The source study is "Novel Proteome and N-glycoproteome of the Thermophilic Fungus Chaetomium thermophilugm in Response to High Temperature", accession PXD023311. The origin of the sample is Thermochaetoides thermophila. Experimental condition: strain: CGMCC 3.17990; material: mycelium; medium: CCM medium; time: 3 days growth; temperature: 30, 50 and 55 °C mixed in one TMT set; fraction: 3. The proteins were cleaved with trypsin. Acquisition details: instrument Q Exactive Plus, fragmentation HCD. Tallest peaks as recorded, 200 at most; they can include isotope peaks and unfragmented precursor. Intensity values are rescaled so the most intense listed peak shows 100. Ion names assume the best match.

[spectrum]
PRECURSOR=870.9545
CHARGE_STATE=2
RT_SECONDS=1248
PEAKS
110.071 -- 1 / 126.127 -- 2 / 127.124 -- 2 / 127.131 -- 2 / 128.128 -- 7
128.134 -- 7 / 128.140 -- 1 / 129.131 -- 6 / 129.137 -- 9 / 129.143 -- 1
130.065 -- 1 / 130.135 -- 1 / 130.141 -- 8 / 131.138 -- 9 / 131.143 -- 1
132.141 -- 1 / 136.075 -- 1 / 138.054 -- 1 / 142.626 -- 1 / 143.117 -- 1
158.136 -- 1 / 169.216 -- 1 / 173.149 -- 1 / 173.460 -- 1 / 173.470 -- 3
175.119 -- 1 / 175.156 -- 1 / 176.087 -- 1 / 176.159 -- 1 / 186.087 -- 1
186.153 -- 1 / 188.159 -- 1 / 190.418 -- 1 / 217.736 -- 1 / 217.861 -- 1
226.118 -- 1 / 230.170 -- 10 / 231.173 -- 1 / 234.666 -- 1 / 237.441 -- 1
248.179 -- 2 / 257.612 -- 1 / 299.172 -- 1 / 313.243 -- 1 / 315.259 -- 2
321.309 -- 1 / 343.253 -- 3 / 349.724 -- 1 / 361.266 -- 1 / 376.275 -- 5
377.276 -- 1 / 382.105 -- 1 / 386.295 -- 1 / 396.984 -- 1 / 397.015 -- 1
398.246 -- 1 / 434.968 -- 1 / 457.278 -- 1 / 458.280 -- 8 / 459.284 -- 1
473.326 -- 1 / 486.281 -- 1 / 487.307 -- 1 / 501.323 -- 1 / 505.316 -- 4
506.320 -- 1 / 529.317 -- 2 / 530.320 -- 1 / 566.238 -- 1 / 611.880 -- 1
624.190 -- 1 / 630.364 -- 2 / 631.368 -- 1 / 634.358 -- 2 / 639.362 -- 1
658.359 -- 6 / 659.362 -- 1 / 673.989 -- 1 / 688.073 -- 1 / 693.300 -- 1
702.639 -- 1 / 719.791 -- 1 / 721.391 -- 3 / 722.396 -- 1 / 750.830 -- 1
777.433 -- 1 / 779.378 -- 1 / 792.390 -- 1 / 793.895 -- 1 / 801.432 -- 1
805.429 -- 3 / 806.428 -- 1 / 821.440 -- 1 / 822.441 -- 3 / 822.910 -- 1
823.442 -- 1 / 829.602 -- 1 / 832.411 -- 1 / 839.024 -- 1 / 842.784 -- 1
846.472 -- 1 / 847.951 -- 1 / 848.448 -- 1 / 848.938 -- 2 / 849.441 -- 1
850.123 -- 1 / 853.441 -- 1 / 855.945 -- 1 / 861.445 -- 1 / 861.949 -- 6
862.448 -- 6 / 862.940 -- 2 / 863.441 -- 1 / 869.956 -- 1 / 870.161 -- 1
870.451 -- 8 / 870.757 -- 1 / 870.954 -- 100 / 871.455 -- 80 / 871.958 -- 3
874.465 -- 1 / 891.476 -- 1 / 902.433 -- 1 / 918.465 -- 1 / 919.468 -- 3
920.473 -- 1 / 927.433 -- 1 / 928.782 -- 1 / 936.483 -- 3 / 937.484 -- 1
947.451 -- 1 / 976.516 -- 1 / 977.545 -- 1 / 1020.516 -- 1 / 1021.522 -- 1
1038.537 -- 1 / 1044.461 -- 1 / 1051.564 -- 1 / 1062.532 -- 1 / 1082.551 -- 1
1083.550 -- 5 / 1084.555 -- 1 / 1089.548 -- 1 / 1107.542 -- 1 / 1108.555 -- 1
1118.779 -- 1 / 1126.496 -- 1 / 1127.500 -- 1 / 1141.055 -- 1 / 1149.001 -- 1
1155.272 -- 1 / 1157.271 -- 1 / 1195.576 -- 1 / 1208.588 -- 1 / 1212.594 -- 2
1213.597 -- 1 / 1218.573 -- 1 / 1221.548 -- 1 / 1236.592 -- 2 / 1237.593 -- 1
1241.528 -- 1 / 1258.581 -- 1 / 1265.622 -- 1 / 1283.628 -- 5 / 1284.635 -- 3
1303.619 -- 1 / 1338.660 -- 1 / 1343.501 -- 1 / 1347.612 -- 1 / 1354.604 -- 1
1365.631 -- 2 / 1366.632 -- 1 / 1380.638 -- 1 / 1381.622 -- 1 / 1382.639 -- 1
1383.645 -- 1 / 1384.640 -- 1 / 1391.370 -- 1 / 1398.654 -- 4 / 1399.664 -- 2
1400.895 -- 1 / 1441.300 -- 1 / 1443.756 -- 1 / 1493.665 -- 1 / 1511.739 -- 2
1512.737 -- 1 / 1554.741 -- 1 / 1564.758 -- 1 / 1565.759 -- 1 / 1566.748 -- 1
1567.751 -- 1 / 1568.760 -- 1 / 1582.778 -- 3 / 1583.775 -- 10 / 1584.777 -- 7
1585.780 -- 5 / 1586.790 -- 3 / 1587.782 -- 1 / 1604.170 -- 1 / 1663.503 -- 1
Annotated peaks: 376.275 is y1 +K(+229.16) | 505.316 is y2 +E | 634.358 is y3 +E | 721.391 is y4 +S | 822.441 is y5 +T | 936.483 is y6 +N | 1083.550 is y7 +F | 1212.594 is y8 +E | 1283.628 is y9 +A | 1398.654 is y10 +D | 343.253 is b1 +(+229.16)-L | 458.280 is b2 +D | 529.317 is b3 +A | 658.359 is b4 +E | 805.429 is b5 +F | 919.468 is b6 +N | 1020.516 is b7 +T | 1107.542 is b8 +S | 1236.592 is b9 +E | 1365.631 is b10 +E | 487.307 is y2-H2O | 918.465 is y6-H2O | 1195.576 is y8-NH3 | 1265.622 is y9-H2O | 1380.638 is y10-H2O | 1381.622 is y10-NH3 | 1089.548 is b8-H2O | 1218.573 is b9-H2O | 1347.612 is b10-H2O | 315.259 is a1 | 501.323 is a3 | 630.364 is a4 | 777.433 is a5 | 891.476 is a6 | 1208.588 is a9 | 861.949 is p-H2O++ | 870.954 is p++ | 230.170 is whole tag | 126.127 is reporter ion | 127.124 is reporter ion | 127.131 is reporter ion | 128.128 is reporter ion | 128.134 is reporter ion | 128.140 is reporter ion | 129.131 is reporter ion | 129.137 is reporter ion | 129.143 is reporter ion | 130.135 is reporter ion | 130.141 is reporter ion | 131.138 is reporter ion | 131.143 is reporter ion | 132.141 is reporter ion isotope | 231.173 is whole tag isotope | 377.276 is y1 isotope | 459.284 is b2 isotope | 506.320 is y2 isotope | 530.320 is b3 isotope | 631.368 is a4 isotope | 659.362 is b4 isotope | 722.396 is y4 isotope | 806.428 is b5 isotope | 823.442 is y5 isotope | 862.448 is p-H2O++ isotope | 871.455 is p++ isotope | 871.958 is p++ 2nd isotope | 920.473 is b6 isotope | 937.484 is y6 isotope | 1021.522 is b7 isotope | 1084.555 is y7 isotope | 1108.555 is b8 isotope | 1213.597 is y8 isotope | 1237.593 is b9 isotope | 1284.635 is y9 isotope | 1366.632 is b10 isotope | 1399.664 is y10 isotope
Top hit: (+229.16)-LDAEFNTSEEK(+229.16) (prob. 0.99)
Modifications: a TMT 6/10/11-plex tag on the N-terminus and a TMT 6/10/11-plex tag on K11
Formula: C70[13C]8H123N15[15N]2O27
Calculated monoisotopic mass: 1739.8983 Da
Precursor error: -2.2 ppm
Bond coverage: 10 of 10
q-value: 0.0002
From protein: Phosphoglycerate mutase family-like protein (CTHT_0044310, G0S927)
Organism: Chaetomium thermophilum
Measured neutral mass: 1739.894 Da
Order taken from the database: none